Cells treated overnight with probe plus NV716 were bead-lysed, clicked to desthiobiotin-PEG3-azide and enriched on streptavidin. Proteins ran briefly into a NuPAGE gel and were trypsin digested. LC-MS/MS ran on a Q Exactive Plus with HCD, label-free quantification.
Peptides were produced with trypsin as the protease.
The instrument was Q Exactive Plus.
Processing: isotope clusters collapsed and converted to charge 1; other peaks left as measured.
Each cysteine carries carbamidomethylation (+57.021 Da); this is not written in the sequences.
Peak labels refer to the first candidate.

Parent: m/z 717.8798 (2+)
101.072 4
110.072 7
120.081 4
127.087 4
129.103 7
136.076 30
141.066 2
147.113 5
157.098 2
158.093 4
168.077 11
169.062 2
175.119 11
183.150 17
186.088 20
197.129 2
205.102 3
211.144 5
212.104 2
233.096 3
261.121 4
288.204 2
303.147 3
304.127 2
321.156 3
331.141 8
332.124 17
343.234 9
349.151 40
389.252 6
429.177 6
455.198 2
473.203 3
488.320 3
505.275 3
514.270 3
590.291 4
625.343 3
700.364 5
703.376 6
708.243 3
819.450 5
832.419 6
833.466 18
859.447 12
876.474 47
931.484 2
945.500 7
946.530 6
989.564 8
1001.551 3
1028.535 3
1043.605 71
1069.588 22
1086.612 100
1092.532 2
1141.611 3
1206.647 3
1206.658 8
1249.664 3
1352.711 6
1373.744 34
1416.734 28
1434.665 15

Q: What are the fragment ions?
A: 175.119 = y1 +R, 288.204 = y2 +L, 389.252 = y3 +T, 488.320 = y4 +V, 819.450 = y6 +CK[+43.0058], 876.474 = y7 +G, 989.564 = y8 +I, 1086.612 = y9 +P, 625.343 = y10++ +Y, 186.088 = b2 +QG, 349.151 = b3 +Y, 859.447 = y7-NH3, 1069.588 = y9-NH3, 168.077 = b2-H2O, 169.062 = b2-NH3, 331.141 = b3-H2O, 332.124 = b3-NH3, 429.177 = b4-NH3, 101.072 = a1, 158.093 = a2, 321.156 = a3, 183.150 = int(PI-CO), 211.144 = int(PI), 136.076 = Y immonium

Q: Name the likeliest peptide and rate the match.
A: QGYPIGCK[+43.0058]VTLR
Chance of being right: 90%
Close rivals: nothing close